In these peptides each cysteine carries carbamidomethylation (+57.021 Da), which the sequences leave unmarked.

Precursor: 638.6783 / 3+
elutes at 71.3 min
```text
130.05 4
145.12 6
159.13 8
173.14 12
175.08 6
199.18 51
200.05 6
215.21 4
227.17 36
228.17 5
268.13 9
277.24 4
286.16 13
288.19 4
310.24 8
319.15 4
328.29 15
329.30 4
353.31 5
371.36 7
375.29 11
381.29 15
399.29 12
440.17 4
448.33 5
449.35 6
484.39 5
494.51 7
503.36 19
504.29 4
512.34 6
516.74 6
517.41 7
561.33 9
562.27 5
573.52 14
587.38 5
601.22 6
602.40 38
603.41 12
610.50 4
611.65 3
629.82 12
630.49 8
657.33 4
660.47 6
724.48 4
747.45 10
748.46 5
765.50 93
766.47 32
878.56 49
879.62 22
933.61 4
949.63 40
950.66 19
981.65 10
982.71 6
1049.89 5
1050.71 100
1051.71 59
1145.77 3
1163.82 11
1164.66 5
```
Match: RQILVGGAADWSVLEGSR (fairly confident)
Modifications: none | Chemical formula: C83H136N26O26 | Calculated mass: 1913.0119 Da | Error: +0.6 ppm | Backbone bonds with an ion: 9 of 17 | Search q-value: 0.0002 | Neutral mass: 1913.013 Da | Order not shown by the fragments: R1-V5, A8-D10, G16-S17
Fragment ions: 175.08 y1, 319.15 y3, 448.33 y4, 561.33 y5, 660.47 y6, 747.45 y7, 933.61 y8, 610.50 b5, 724.48 b7, 981.65 b10, 268.13 b2-NH3, 381.29 b3-NH3, 159.13 Imm-W, 748.46 y7 13C, 982.71 b10 13C

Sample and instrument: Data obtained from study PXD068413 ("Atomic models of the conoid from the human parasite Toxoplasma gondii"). In terms of species, the sample is from Toxoplasma gondii. Protease used: trypsin. The instrument was Orbitrap Eclipse. Low-resolution MS/MS; allow 0.5 m/z on fragment masses.